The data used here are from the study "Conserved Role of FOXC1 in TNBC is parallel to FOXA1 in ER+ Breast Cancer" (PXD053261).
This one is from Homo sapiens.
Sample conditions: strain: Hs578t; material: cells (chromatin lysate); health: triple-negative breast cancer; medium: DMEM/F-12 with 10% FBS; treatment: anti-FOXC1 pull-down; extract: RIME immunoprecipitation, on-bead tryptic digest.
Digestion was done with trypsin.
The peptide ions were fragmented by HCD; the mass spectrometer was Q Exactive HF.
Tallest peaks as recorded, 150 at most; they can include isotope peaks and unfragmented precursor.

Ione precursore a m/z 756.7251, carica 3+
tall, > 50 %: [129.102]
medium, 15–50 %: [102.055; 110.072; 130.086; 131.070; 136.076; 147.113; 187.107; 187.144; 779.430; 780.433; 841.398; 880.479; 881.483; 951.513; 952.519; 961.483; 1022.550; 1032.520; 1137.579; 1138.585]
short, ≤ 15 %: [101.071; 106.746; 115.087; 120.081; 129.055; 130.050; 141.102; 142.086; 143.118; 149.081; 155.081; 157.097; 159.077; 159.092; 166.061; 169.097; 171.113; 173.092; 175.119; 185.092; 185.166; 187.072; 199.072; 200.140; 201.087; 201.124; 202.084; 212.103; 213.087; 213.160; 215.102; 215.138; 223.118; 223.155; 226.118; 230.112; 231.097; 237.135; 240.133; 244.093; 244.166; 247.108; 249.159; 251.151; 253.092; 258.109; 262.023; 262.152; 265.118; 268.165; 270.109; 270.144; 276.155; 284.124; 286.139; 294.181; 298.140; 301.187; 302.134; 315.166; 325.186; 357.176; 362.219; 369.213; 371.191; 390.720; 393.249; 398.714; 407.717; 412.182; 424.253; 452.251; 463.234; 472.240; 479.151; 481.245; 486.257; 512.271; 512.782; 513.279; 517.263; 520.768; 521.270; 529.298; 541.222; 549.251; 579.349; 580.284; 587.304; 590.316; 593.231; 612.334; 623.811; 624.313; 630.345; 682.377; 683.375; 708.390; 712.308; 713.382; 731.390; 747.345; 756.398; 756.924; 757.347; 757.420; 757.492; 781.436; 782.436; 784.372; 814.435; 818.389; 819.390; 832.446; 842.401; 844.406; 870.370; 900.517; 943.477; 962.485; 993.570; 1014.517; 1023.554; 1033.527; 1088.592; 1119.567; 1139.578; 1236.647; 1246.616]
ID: TLKGETTTEAVDAATAEK[+58.0055]VFK, moderate
Fragment ions: imm. E 102.055 | imm. F 120.081 | y1-H2O+ 129.102 | y1-NH3+ 130.086 | internal-AV-CO 143.118 | y1+ 147.113 | internal-AT-H2O 155.081 | internal-GE-CO 159.077 | internal-AV 171.113 | internal-AT 173.092 | internal-GE 187.072 | internal-VD-CO 187.107 | a2+ 187.144 | internal-EA 201.087 | internal-ET-H2O 213.087 | internal-VD 215.102 | b2+ 215.138 | internal-ET 231.097 | internal-DAA 258.109 | internal-TEA-H2O 284.124 | internal-AVD 286.139 | y2+ 294.181 | internal-TEA 302.134 | internal-KGE 315.166 | internal-AVDA 357.176 | y3+ 393.249 | b8-H2O++ 407.717 | b9-H2O++ 472.240 | b9++ 481.245 | internal-AEK[+58.0055]V 486.257 | b5-NH3+ 512.271 | b5+ 529.298 | y4+ 579.349 | b6-H2O+ 612.334 | b12++ 623.811 | b12++ M+1 624.313 | b6+ 630.345 | y5+ 708.390 | b7-H2O+ 713.382 | b7+ 731.390 | y6+ 779.430 | y6+ M+1 780.433 | y6+ M+2 781.436 | y6+ M+3 782.436 | b8-H2O+ 814.435 | b8+ 832.446 | y7+ 880.479 | y7+ M+1 881.483 | b9-H2O+ 943.477 | y8+ 951.513 | y8+ M+1 952.519 | b9+ 961.483 | b9+ M+1 962.485 | b10-H2O+ 1014.517 | y9+ 1022.550 | y9+ M+1 1023.554 | b10+ 1032.520 | b10+ M+1 1033.527 | y10-H2O+ 1119.567 | y10+ 1137.579 | y10+ M+1 1138.585 | y10+ M+2 1139.578 | y11+ 1236.647 | b12+ 1246.616